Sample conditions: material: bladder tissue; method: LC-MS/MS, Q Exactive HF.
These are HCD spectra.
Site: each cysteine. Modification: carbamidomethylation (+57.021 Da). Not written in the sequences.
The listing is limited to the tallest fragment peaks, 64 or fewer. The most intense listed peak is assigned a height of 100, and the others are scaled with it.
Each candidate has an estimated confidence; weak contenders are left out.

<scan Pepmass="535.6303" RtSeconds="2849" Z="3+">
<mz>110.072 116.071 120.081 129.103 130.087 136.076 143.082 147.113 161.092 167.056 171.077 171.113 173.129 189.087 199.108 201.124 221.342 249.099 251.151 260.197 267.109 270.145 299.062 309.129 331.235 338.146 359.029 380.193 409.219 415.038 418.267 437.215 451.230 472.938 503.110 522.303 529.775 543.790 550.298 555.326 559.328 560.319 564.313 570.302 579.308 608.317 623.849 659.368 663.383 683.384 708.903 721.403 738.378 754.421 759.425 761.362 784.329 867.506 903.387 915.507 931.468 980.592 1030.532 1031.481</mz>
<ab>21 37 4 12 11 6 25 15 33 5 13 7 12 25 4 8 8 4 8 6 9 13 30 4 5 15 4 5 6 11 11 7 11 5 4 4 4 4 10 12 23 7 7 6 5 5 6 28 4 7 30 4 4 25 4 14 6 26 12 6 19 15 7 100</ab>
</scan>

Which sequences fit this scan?
  STVAEHLIAQHSAIK 99%

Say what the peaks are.
147.113 is y1, 260.197 is y2, 331.235 is y3, 418.267 is y4, 555.326 is y5, 683.384 is y6, 754.421 is y7, 867.506 is y8, 980.592 is y9, 559.328 is y10²⁺, 623.849 is y11²⁺, 659.368 is y12²⁺, 708.903 is y13²⁺, 472.938 is y13³⁺, 759.425 is y14²⁺, 189.087 is b2, 738.378 is b7, 129.103 is y1-H2O, 130.087 is y1-NH3, 201.124 is y4-NH3²⁺, 171.077 is b2-H2O, 270.145 is b3-H2O, 161.092 is a2, 171.113 is internal-VA, 249.099 is internal-EH-H2O, 251.151 is internal-HL, 267.109 is internal-EH, 338.146 is internal-AEH, 380.193 is internal-EHL, 409.219 is internal-HSAI, 437.215 is internal-VAEH, 451.230 is internal-AEHL, 110.072 is imm. H